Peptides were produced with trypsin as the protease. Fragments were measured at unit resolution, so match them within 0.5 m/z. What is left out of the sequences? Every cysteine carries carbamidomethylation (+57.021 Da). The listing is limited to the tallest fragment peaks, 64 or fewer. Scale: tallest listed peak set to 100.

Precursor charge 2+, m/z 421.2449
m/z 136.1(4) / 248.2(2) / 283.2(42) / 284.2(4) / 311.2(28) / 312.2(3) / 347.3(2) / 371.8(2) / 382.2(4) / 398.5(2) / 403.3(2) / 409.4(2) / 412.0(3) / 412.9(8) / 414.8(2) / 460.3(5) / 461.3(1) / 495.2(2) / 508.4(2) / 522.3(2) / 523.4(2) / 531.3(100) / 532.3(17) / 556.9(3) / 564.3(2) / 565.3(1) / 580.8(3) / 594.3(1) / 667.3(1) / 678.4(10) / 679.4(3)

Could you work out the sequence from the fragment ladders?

Precursor record: m/z 421.2449 | charge 2+ | neutral mass 840.475 Da.

y series, C-terminal residue first, counted from water plus a proton (19.018):
y2 248.2: +229.2 = a mass that would fit D + N, or K/Q + T
y3 347.3: +99.1 = V
y4 460.3: +113.0 = L/I
y5 531.3: +71.0 = A
y6 678.4: +147.1 = F
Final y -> MH+: 163.1 = Y

The b series goes from the N-terminus, and its starting value is a proton (1.007):
b2 311.2: +310.2 = a mass that would fit F + Y, or M(+15.99) + Y
b3 382.2: +71.0 = A
b4 495.2: +113.0 = L/I
Last b ion to MH+ minus water: 328.3 = a gap (residues unknown)

Reading, N- to C-terminus: YFALV[229.2] (unresolved stretches are given as masses). Read L as L or I.

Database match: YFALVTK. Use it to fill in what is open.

Gap 229.2 -> TK (229.143)
Calculated mass 840.475 Da; observed 840.475 Da.

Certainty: 99%
Ions assigned: 248.2 [y2] | 283.2 [a2] | 311.2 [b2] | 347.3 [y3] | 382.2 [b3] | 460.3 [y4] | 461.3 [y4 iso1] | 495.2 [b4] | 531.3 [y5] | 532.3 [y5 iso1] | 678.4 [y6] | 679.4 [y6 iso1]